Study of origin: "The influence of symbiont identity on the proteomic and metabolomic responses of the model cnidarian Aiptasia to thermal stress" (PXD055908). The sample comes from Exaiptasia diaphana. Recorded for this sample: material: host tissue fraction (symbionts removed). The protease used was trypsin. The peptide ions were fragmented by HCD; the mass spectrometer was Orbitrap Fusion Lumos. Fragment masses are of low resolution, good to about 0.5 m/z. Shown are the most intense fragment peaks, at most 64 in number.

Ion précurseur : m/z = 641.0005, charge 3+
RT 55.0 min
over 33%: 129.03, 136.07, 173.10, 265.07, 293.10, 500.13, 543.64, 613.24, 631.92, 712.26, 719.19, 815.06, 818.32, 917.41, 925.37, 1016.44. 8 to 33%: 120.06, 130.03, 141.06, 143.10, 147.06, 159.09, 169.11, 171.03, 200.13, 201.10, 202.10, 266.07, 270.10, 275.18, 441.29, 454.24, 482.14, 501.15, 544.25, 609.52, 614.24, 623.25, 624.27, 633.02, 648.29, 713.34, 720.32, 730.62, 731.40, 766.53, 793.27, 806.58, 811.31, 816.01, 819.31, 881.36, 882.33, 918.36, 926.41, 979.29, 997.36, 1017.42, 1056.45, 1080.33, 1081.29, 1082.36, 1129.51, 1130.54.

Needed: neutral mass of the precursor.
Mass (neutral) 1919.980 Da, computed as (m/z − 1.00728) × 3.

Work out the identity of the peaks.
129.03 y1-H2O, 136.07 imm(Y), 147.06 y1, 265.07 a2, 275.18 y2, 293.10 b2, 543.64 y15^3 or b10-H2O^2, 648.29 y5, 719.19 y6, 720.32 y6 13C, 766.53 y14^2, 815.06 y15^2, 818.32 y7, 819.31 y7 13C, 917.41 y8, 918.36 y8 13C, 1016.44 y9, 1017.42 y9 13C, 1129.51 y10, 1130.54 y10 13C

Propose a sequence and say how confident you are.
YEPATTEIVVVADEEKK (near certain)